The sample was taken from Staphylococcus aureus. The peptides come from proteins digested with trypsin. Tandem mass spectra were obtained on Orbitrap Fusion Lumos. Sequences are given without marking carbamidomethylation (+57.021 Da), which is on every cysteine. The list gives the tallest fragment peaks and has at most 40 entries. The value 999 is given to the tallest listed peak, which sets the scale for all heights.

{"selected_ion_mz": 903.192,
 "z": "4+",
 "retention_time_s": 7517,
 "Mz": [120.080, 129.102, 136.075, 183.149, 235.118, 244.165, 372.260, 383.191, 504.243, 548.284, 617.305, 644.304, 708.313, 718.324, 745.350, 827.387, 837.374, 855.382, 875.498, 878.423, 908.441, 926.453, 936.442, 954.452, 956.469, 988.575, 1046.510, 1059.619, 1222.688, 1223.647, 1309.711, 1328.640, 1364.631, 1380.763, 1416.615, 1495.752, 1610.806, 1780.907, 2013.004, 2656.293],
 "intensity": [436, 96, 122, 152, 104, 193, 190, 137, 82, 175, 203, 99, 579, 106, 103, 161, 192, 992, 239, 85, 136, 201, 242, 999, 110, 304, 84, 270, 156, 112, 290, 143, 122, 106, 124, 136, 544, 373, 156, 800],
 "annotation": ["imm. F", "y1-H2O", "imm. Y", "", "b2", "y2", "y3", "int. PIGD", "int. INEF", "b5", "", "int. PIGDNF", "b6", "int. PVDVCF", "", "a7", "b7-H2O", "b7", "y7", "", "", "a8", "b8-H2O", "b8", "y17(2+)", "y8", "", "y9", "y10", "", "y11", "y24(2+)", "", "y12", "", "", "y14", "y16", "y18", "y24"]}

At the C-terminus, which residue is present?
The residue is lysine (K).

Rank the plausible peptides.
HPVDVCFVPIGDNFTMGIDDASYAINEFIKPK
Certainty: secure
Lower-ranked matches: none close

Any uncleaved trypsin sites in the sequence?
No.

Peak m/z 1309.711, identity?
The peak at m/z 1309.711 is assigned to y11, which represents the last 11 residues (SYAINEFIKPK), charge 1+.

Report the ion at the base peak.
The m/z 954.452 peak is b8, meaning the first 8 residues (HPVDVCFV), charge 1+.